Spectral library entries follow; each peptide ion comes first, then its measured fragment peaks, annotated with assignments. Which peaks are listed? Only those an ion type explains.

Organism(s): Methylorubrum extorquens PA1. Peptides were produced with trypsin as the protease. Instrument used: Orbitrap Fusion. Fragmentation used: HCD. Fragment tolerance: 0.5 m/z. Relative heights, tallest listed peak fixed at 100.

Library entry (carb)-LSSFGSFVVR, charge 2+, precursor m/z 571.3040
120.21 26% = F immonium
129.18 55% = a1
157.09 45% = b1
175.08 18% = y1
216.17 7% = a2
226.11 16% = b2-H2O
244.06 10% = b2
274.10 9% = y2
303.21 9% = a3
331.16 13% = b3
373.28 20% = y3
520.36 16% = y4
607.48 17% = y5
608.43 8% = y5 iso1
664.40 100% = y6
665.42 22% = y6 iso1
811.48 43% = y7
812.31 7% = y7 iso1
985.69 28% = y9
Certainty: probable, 90%